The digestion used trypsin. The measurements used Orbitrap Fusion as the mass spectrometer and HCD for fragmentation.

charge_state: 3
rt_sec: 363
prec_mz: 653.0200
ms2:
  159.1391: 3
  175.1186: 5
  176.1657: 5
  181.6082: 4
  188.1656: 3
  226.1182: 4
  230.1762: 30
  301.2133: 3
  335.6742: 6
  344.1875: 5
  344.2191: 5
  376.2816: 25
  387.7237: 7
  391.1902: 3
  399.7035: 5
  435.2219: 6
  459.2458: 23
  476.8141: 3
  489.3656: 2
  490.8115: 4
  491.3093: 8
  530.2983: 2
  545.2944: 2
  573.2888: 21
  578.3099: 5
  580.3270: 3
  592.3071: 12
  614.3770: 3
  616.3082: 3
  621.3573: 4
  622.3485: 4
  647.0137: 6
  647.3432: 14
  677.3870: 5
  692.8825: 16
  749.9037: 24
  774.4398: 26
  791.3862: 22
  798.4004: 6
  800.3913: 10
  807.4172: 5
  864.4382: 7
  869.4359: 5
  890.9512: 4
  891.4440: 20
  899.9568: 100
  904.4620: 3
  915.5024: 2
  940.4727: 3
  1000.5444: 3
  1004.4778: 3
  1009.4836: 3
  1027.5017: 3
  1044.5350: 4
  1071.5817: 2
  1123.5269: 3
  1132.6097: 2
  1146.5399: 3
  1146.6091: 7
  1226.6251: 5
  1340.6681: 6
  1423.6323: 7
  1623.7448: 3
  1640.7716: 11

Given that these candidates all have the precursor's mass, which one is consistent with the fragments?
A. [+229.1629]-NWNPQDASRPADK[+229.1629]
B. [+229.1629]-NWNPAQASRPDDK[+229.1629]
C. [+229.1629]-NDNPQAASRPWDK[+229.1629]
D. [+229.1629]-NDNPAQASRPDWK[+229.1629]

Which one? C, [+229.1629]-NDNPQAASRPWDK[+229.1629]. The matched b and y ions number 7 for A, 7 for B, 18 for C and 15 for D.

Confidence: high, 99%
Assignments:
PQ internal 226.1182
b1 344.2191
y1 376.2816
y4++ 387.7237
b2 459.2458
y2 491.3093
a3 545.2944
b3 573.2888
y8++ 580.3270
b9++ 592.3071
parent-H2O+++ 647.0137
parent-NH3+++ 647.3432
y3 677.3870
y10++ 692.8825
y11++ 749.9037
y4 774.4398
b12++ 791.3862
b5 798.4004
y12++ 807.4172
b6 869.4359
b7 940.4727
y6-NH3 1000.5444
b8-H2O 1009.4836
b8 1027.5017
y7-NH3 1071.5817